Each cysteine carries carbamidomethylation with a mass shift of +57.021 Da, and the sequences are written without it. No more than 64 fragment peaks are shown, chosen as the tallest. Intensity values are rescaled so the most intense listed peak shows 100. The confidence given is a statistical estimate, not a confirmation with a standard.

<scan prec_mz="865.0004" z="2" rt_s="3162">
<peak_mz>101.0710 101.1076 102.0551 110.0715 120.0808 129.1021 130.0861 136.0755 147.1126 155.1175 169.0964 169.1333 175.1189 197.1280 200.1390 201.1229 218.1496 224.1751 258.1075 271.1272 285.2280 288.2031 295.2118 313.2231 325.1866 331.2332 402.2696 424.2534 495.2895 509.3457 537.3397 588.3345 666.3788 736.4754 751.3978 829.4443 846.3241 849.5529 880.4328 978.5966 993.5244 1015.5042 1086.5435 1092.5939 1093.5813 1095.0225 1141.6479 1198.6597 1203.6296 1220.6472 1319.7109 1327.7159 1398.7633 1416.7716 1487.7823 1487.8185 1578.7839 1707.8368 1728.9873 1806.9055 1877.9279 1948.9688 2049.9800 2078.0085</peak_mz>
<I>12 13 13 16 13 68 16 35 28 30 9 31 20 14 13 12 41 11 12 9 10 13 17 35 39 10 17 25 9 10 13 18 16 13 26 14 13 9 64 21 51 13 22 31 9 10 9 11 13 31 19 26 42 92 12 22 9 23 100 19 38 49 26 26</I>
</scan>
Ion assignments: 147.1126 y1 +K | 218.1496 y2 +A | 331.2332 y3 +I | 402.2696 y4 +A | 588.3345 y6 +GE | 751.3978 y7 +Y | 880.4328 y8 +E | 993.5244 y9 +L | 1092.5939 y10 +V | 1220.6472 y11 +Q | 1319.7109 y12 +V | 1416.7716 y13 +P | 1487.8185 y14 +A | 313.2231 b3 +KLA | 509.3457 b5 +PV | 736.4754 b7 +QV | 849.5529 b8 +L | 978.5966 b9 +E | 1141.6479 b10 +Y | 1327.7159 b12 +GE | 1398.7633 b13 +A | 129.1021 y1-H2O | 130.0861 y1-NH3 | 200.1390 y2-H2O | 201.1229 y2-NH3 | 1203.6296 y11-NH3 | 224.1751 b2-H2O | 295.2118 b3-H2O | 101.1076 a1 | 285.2280 a3 | 1728.9873 p | 169.0964 int. AP | 169.1333 int. PV-CO | 197.1280 int. PV | 258.1075 int. GEA | 325.1866 int. PVQ | 424.2534 int. PVQV | 537.3397 int. PVQVL | 666.3788 int. PVQVLE | 101.0710 immonium Q | 102.0551 immonium E | 136.0755 immonium Y
Candidate sequences:
1. KLAPVQVLEYGEAIAK | 99%
Mods: none; Elemental formula: C80H133N19O23; Precursor error: +2.4 ppm; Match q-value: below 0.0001; From protein: Sorbin and SH3 domain-containing protein 1 (Sorbs1, Q62417); Stretches of unproven order: K1-L2, G11-E12

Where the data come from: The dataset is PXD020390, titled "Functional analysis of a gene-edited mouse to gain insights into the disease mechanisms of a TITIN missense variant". Organism of origin: Mus musculus. Digestion: trypsin. The mass spectrometer was Q Exactive.